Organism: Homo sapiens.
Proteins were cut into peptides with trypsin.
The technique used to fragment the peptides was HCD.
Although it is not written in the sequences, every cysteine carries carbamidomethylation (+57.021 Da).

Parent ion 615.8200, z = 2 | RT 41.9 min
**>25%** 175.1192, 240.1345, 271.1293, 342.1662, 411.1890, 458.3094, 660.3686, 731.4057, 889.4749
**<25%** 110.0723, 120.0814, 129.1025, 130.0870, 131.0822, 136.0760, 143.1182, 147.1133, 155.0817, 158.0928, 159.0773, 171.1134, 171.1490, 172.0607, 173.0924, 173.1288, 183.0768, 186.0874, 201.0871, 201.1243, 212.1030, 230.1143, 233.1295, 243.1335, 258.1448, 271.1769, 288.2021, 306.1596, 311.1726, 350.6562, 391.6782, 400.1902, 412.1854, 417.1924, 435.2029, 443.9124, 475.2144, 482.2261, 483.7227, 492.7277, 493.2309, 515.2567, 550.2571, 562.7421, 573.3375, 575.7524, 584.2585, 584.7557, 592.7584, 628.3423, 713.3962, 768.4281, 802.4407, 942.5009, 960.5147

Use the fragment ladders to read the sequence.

The precursor ion at m/z 615.8200 carries charge 2+, so its neutral mass is 1229.625 Da.

Series: y; read from: C-terminus; start: water plus a proton (19.018):
y1 175.1192: +156.1014 = R
y2 288.2021: +113.0829 = L/I
y4 458.3094: +170.1073 = a gap that may be A + V, or G + L/I (this step gives no order)
y5 573.3375: +115.0281 = D
y6 660.3686: +87.0311 = S
y7 731.4057: +71.0371 = A
y8 802.4407: +71.0350 = A
y9 889.4749: +87.0342 = S
y10 960.5147: +71.0398 = A
The whole peptide (MH+) lies 270.12 above the last y ion, matching an unassigned stretch

Start at 1.007 (a proton) and follow the b series from the N-terminus:
b 172.0607: +171.0534 = a gap that may be G + N (this step gives no order)
b 271.1293: +99.0686 = V
b 342.1662: +71.0369 = A

Partial sequence: [171.0534 Da]VASAASD[170.1073 Da]LR. L = Leu or Ile.

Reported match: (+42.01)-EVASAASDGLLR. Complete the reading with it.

Gap 171.0534 -> (+42.01)-E (171.053)
Gap 170.1073 -> GL (170.106)
Whole peptide: calculated 1229.625 Da, measured 1229.625.

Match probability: 99%
What each peak is: y1 175.1192, y2 288.2021, y4 458.3094, y5 573.3375, y6 660.3686, y7 731.4057, y8 802.4407, y9 889.4749, y10 960.5147, b1 172.0607, b2 271.1293, b3 342.1662, y1-NH3 158.0928, y2-NH3 271.1769, y7-H2O 713.3962, y10-H2O 942.5009, b4-H2O 411.1890, b5-H2O 482.2261, a2 243.1335, int AS-CO 131.0822, int VA-CO 143.1182, int AS 159.0773, int VA 171.1134, int ASA-H2O 212.1030, int ASA 230.1143, int VAS-H2O 240.1345, int VAS 258.1448